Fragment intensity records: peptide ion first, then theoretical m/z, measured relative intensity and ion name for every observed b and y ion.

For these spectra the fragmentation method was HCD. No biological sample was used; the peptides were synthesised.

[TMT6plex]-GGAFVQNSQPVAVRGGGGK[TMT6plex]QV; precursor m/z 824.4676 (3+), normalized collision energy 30
287.192=18% <b1>
344.213=15% <b2>
415.250=47% <b3>
494.298=6% <y8 2+>
562.319=76% <b4>
579.351=15% <y10 2+>
661.387=82% <b5>
677.412=100% <y12 2+>
741.441=26% <y13 2+>
774.467=15% <y6>
784.957=44% <y14 2+>
789.446=76% <b6>
820.957=71% <b14 2+>
831.489=100% <y7>
841.979=65% <y15 2+>
903.489=24% <b7>
906.008=76% <y16 2+>
955.542=47% <y17 2+>
990.521=18% <b8>
1029.076=38% <y18 2+>
1064.595=15% <y19 2+>
1093.106=29% <y20 2+>
1118.579=59% <b9>
1353.816=26% <y12>

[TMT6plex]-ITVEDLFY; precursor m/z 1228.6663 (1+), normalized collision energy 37
329.150=2% <y2>
343.254=58% <b1>
444.302=63% <b2>
543.370=23% <b3>
672.413=20% <b4>
787.440=100% <b5>
900.524=9% <b6>

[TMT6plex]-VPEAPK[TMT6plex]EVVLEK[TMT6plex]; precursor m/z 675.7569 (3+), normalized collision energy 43
329.239=100% <b1>
376.276=36% <y1>
426.291=2% <b2>
505.318=23% <y2>
540.845=5% <b6 2+>
555.334=17% <b3>
605.366=15% <b7 2+>
618.402=28% <y3>
626.371=12% <b4>
651.924=1% <y7 2+>
654.900=7% <b8 2+>
700.450=37% <y8 2+>
704.434=6% <b9 2+>
717.471=23% <y4>
735.968=20% <y9 2+>
760.976=2% <b10 2+>
800.490=3% <y10 2+>
816.539=11% <y5>
825.498=2% <b11 2+>
849.016=47% <y11 2+>
945.582=8% <y6>
1399.892=2% <y8>

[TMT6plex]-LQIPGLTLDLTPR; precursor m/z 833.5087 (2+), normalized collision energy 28
175.119=2% <y1>
272.172=11% <y2>
343.254=36% <b1>
373.219=5% <y3>
471.313=44% <b2>
486.303=93% <y4>
541.814=2% <y10 2+>
584.397=100% <b3>
601.330=2% <y5>
681.450=2% <b4>
815.462=5% <y7>
985.568=3% <y9>
1082.620=54% <y10>
1180.714=32% <b9>
1195.704=8% <y11>
1323.763=9% <y12>
1394.846=4% <b11>

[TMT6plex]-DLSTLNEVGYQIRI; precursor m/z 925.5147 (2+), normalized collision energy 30
345.197=100% <b1>
458.281=50% <b2>
529.346=19% <y4>
545.313=39% <b3>
646.361=36% <b4>
749.430=58% <y6>
759.445=45% <b5>
848.499=62% <y7>
859.967=98% <b13 2+>
873.488=25% <b6>
1002.531=84% <b7>
1091.584=45% <y9>
1101.599=47% <b8>
1158.620=21% <b9>
1204.668=29% <y10>
1305.716=38% <y11>
1321.684=19% <b10>
1392.748=50% <y12>
1505.832=46% <y13>

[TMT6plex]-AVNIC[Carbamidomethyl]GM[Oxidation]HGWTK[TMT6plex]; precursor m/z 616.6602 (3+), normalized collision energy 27
301.207=7% <b1>
376.276=37% <y1>
400.276=8% <b2>
429.245=78% <y5 2+>
477.323=84% <y2>
502.763=9% <y6 2+>
514.319=16% <b3>
531.274=15% <y7 2+>
564.778=70% <b8 2+>
593.289=87% <b9 2+>
627.403=19% <b4>
663.403=54% <y3>
686.329=26% <b10 2+>
720.424=100% <y4>
736.852=5% <b11 2+>
774.387=4% <y11 2+>
787.433=10% <b5>
844.455=16% <b6>
857.483=13% <y5>
991.490=19% <b7>

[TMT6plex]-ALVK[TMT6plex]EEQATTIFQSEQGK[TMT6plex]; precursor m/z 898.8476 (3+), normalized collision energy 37
281.182=1% <y3 2+>
301.207=38% <b1>
376.276=46% <y1>
389.219=3% <y5 2+>
414.291=38% <b2>
433.297=87% <y2>
435.812=12% <b4 2+>
500.334=26% <b5 2+>
513.360=28% <b3>
526.782=1% <y7 2+>
561.356=64% <y3>
564.855=54% <b6 2+>
628.884=75% <b7 2+>
664.403=64% <b8 2+>
690.398=47% <y4>
714.927=77% <b9 2+>
765.451=85% <b10 2+>
777.430=100% <y5>
821.993=31% <b11 2+>
870.618=8% <b4>
895.527=15% <b12 2+>
905.489=43% <y6>
959.556=12% <b13 2+>
999.660=9% <b5>
1003.072=2% <b14 2+>
1052.557=73% <y7>
1067.593=2% <b15 2+>
1091.591=4% <y15 2+>
1128.703=11% <b6>
1141.126=3% <y16 2+>
1165.641=16% <y8>
1197.668=4% <y17 2+>
1256.761=13% <b7>
1266.689=14% <y9>
1327.799=11% <b8>
1367.737=10% <y10>
1428.846=5% <b9>
1438.774=7% <y11>
1529.894=6% <b10>
1566.833=4% <y12>

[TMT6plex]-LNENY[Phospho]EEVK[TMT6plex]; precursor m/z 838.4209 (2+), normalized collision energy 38
343.254=58% <b1>
376.276=100% <y1>
457.297=43% <b2>
475.344=45% <y2>
586.340=35% <b3>
604.387=28% <y3>
700.383=32% <b4>
733.429=18% <y4>
943.412=11% <b5>
976.459=9% <y5>
1072.455=16% <b6>
1090.502=15% <y6>
1201.498=37% <b7>
1300.566=14% <b8>
1333.587=12% <y8>

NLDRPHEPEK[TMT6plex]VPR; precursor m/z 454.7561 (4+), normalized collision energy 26
175.119=3% <y1>
228.134=6% <b2>
272.172=4% <y2>
318.869=12% <y6 3+>
364.753=3% <y4 2+>
367.191=8% <b6 2+>
407.570=2% <y8 3+>
431.712=14% <b7 2+>
439.921=2% <y9 3+>
477.800=82% <y6 2+>
491.954=14% <y10 3+>
499.262=2% <b4>
530.297=100% <y11 3+>
542.322=11% <y7 2+>
567.991=40% <y12 3+>
610.851=2% <y8 2+>
733.374=4% <b6>
862.417=2% <b7>

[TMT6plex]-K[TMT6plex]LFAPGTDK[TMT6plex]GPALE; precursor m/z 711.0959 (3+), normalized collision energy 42
148.060=7% <y1>
261.145=11% <y2>
294.218=55% <b1 2+>
350.760=77% <b2 2+>
424.294=100% <b3 2+>
429.234=6% <y4>
459.812=33% <b4 2+>
486.256=1% <y5>
508.339=2% <b5 2+>
536.850=5% <b6 2+>
587.428=39% <b1>
607.335=1% <y10 2+>
644.887=12% <b8 2+>
700.512=21% <b2>
823.516=2% <b9 2+>
843.514=15% <y6>
847.581=24% <b3>
852.027=2% <b10 2+>
918.618=15% <b4>
958.541=3% <y7>
1059.588=3% <y8>
1116.610=4% <y9>
1213.663=9% <y10>
1284.700=2% <y11>
1288.767=4% <b8>

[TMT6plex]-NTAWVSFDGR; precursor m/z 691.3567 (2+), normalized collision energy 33
175.119=14% <y1>
232.140=100% <y2>
344.213=16% <b1>
347.167=1% <y3>
445.261=14% <b2>
516.298=28% <b3>
581.268=8% <y5>
680.336=7% <y6>
702.377=31% <b4>
801.446=22% <b5>
866.416=11% <y7>
888.478=11% <b6>
937.453=11% <y8>
1038.500=12% <y9>
1150.573=43% <b8>

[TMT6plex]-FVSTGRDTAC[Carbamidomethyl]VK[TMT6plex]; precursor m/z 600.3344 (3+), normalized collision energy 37
318.191=6% <y3 2+>
376.276=100% <y1>
377.239=54% <b1>
439.258=18% <b6 2+>
475.344=60% <y2>
496.772=39% <b7 2+>
539.797=5% <y7 2+>
547.296=5% <b8 2+>
563.339=28% <b3>
568.308=8% <y8 2+>
582.814=5% <b9 2+>
618.832=9% <y9 2+>
635.375=77% <y3>
662.348=29% <y10 2+>
662.829=38% <b10 2+>
664.387=21% <b4>
706.412=42% <y4>
711.882=39% <y11 2+>
807.460=33% <y5>
922.487=21% <y6>
992.536=3% <b7>
1324.652=4% <b10>
1423.720=3% <b11>